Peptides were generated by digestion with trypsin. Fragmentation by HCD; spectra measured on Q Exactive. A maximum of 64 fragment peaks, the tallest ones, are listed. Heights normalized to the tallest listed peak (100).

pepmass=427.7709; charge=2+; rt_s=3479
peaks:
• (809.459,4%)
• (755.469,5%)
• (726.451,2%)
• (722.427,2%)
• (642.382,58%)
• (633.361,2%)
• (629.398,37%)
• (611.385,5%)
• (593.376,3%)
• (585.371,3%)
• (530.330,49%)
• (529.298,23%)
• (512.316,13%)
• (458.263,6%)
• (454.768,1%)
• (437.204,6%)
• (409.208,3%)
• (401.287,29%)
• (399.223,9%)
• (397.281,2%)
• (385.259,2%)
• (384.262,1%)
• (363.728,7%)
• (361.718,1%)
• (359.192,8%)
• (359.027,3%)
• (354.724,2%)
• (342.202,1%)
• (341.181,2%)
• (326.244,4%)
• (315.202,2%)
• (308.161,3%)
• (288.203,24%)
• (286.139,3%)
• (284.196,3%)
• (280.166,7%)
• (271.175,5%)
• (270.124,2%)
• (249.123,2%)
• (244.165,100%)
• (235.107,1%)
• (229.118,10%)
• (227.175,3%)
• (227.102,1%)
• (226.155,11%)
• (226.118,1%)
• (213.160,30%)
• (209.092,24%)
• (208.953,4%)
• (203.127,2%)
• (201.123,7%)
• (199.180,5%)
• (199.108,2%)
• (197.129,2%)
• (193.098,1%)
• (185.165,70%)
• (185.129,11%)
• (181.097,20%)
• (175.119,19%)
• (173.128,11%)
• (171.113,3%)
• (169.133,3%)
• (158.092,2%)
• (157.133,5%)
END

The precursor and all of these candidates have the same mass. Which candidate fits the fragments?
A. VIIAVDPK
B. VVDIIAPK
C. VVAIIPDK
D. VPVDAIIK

Option A. b and y ion matches: 9 for A, 4 for B, 3 for C and 2 for D.

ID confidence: confident, 99%
Matched peaks: y2+ (244.165) | y3+ (359.192) | y4+ (458.263) | y5+ (529.298) | y6+ (642.382) | y7+ (755.469) | b2+ (213.160) | b3+ (326.244) | b4+ (397.281) | y2-H2O+ (226.155) | y3-H2O+ (341.181) | a2+ (185.165) | int. IA-CO (157.133) | int. AV (171.113) | int. IA (185.129) | int. II-CO (199.180) | int. II (227.175) | int. IAV (284.196) | int. AVD (286.139) | int. IAVD (399.223)
Apparently also in the isolation window: EPVEILR (2+, m/z 428.25): y1+ (175.119) | b2+ (227.102) | y2+ (288.203) | y3+ (401.287) | y4+ (530.330) | y5+ (629.398) | y6+ (726.451)